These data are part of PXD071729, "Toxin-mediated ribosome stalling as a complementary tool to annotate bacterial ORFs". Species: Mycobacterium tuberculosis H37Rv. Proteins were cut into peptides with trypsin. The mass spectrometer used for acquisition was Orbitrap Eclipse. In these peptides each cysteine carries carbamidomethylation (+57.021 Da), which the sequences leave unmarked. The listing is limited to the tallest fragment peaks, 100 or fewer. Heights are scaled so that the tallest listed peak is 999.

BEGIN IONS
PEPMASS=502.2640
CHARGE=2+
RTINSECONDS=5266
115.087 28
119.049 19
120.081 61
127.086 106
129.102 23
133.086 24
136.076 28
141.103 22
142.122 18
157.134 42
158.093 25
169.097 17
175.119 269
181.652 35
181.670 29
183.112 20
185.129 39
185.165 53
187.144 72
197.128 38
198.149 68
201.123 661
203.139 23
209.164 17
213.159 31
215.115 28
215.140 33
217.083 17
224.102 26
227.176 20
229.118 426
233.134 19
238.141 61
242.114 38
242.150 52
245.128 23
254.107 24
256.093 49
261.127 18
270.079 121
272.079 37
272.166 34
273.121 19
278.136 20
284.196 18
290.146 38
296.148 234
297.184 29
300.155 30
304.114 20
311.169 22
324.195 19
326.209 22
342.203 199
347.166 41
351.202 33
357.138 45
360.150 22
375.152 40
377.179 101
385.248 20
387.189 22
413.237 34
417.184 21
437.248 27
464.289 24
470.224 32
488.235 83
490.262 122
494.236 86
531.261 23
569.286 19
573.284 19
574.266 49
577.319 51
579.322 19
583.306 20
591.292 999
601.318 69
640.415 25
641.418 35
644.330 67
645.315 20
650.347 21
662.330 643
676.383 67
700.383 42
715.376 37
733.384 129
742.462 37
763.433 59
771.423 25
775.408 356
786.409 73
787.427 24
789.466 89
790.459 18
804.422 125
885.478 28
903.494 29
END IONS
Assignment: DLLAPFGDR
Estimated confidence: near certain, 99%
Alternative assignments: nothing close
Monoisotopic mass: 1002.5134 Da | Precursor mass error: +0.0 ppm | Bonds covered: 7 of 8 | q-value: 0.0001 | Organism: Mycobacterium tuberculosis
Peak labels: 591.292 [y5+], 201.123 [a2+], 662.330 [y6+], 229.118 [b2+], 775.408 [y7+], 175.119 [y1+], 296.148 [y5++], 342.203 [b3+], 494.236 [y4+], 120.081 [F immonium], 574.266 [y5-NH3+], 157.134 [int. LA-CO], 347.166 [y3+], 185.129 [int. LA], 290.146 [y2+], 413.237 [b4+], 158.093 [y1-NH3+], 245.128 [int. PF], 141.103 [int. AP-CO], 227.176 [int. LL], 385.248 [a4+], 273.121 [y2-NH3+], 573.284 [y5-H2O+], 324.195 [b3-H2O+], 169.097 [int. AP]
Probable co-eluting peptide: ITDSALVAAATLSDR [z=3] - 215.140 [b2+], 377.179 [y3+], 488.235 [b5+], 490.262 [y4+], 601.318 [b6+], 700.383 [b7+], 733.384 [y7+], 771.423 [b8+], 804.422 [y8+], 903.494 [y9+]